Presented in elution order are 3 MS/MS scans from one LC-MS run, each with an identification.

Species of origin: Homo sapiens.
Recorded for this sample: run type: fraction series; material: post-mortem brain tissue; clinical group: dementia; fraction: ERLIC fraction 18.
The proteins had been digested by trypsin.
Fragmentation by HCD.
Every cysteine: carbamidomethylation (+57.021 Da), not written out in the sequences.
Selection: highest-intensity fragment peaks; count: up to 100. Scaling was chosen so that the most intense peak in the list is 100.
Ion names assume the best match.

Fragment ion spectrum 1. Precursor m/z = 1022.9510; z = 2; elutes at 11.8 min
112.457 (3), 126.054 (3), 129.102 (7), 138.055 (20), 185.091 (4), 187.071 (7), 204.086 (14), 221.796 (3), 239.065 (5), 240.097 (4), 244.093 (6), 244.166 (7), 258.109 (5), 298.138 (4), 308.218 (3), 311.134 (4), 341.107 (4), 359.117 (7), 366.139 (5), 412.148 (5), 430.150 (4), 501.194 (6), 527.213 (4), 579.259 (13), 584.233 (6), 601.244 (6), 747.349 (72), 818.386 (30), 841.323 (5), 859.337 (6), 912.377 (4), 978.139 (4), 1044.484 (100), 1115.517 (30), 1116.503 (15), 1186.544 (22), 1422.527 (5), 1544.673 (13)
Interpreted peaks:
mz,ion
1044.484,y10
747.349,y7
1115.517,y11
818.386,y8
1186.544,y12
579.259,y5
359.117,b4
187.071,b2
129.102,y1-H2O
244.093,b3
584.233,b7-H2O
601.244,internal PASSEE
501.194,b6
859.337,b9
412.148,b5-H2O
258.109,internal EQ
841.323,b9-H2O
912.377,b10-H2O
430.150,b5
341.107,b4-H2O
240.097,internal EQ-H2O
298.138,internal APQ[+0.9840]
Peptide call: GEGDAATEQAAPQ[+0.9840]APASSEEK [99%]
Modified residues: deamidation on Q13
Backbone bonds with an ion: 11 of 20
Protein's organism: Homo sapiens

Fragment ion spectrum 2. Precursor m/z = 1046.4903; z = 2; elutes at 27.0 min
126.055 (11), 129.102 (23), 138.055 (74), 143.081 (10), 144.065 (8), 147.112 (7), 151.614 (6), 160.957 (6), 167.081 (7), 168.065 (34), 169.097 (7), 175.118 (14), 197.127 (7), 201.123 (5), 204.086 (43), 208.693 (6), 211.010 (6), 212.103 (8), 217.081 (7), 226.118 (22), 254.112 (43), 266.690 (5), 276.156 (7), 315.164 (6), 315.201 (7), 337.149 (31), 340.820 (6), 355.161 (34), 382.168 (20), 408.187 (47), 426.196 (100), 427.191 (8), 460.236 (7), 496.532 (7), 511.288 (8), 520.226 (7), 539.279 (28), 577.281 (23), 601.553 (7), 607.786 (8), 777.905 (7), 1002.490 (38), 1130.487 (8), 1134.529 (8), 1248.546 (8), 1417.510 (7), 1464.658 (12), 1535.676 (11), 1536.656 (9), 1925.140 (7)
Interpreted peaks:
mz,ion
426.196,b4-H2O
254.112,b2-H2O
1002.490,y9
355.161,b3-H2O
539.279,b5-H2O
129.102,y1-H2O
577.281,y5
1464.658,y13
1535.676,y14
144.065,b1
276.156,y2
147.112,y1
Peptide call: [+42.0106]-TQTAIASEDMPNTLTEAEK [90%]
Modified residues: acetylation on the N-terminus
Backbone bonds with an ion: 7 of 18
Protein's organism: Homo sapiens

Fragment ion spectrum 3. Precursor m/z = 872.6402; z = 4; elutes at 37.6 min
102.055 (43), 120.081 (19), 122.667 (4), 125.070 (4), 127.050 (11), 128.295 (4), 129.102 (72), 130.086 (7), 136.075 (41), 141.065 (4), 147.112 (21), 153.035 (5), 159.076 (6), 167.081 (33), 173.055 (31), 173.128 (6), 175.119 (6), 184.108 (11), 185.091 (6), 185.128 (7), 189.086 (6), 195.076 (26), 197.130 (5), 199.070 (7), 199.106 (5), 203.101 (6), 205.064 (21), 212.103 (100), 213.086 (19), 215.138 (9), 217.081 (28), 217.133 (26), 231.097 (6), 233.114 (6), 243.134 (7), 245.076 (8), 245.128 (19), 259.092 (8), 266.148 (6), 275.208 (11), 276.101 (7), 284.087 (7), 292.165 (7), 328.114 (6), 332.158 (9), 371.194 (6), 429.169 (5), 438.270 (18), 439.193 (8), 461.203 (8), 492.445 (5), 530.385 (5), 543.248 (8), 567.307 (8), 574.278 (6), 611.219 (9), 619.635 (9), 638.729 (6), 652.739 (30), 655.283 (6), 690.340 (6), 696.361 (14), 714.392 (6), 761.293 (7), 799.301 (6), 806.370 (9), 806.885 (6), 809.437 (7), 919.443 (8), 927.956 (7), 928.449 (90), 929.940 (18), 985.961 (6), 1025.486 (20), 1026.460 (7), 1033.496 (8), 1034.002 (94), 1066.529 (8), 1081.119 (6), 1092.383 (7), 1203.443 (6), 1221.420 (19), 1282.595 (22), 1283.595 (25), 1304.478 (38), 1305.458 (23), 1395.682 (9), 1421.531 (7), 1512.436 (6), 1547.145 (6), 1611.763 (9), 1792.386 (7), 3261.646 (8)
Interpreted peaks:
mz,ion
212.103,internal PN
1034.002,y17²⁺
928.449,y15²⁺
129.102,y1-H2O
102.055,Imm-E
136.075,Imm-Y
1304.478,b12-H2O
173.055,b2
652.739,b12-H2O²⁺
217.081,internal DT
217.133,internal PF-CO
1283.595,y10 isotope
1305.458,b12-NH3
1282.595,y10
147.112,y1
1025.486,y17-NH3²⁺
1221.420,b11
213.086,internal ET-H2O
120.081,Imm-F
245.128,internal PF
438.270,y3
696.361,y5
275.208,y2
184.108,internal PN-CO
611.219,b11²⁺
332.158,internal PFS
215.138,internal LT
1395.682,y11
1611.763,y13
567.307,y4
1066.529,y8
461.203,internal PFSQ[+0.9840]
919.443,y15-H2O²⁺
245.076,internal DE
259.092,internal EE
809.437,y6
761.293,b7
243.134,internal Q[+0.9840]L
130.086,y1-NH3
1421.531,b13
1092.383,b10
284.087,b3-H2O
292.165,internal YK
199.070,internal DT-H2O
1203.443,b11-H2O
189.086,internal DT-CO
231.097,internal ET
203.101,internal ET-CO
197.130,internal VP
Peptide call: GDEDTKDDSEETVPNPFSQ[+0.9840]LTDQELEEYKK [85%]; else GDEDTKDDSEETVPNPFSQLTDQ[+0.9840]ELEEYKK [5%]
The doubt is over which residue is modified.
Modified residues: deamidation on Q19
Backbone bonds with an ion: 16 of 29
Protein's organism: Homo sapiens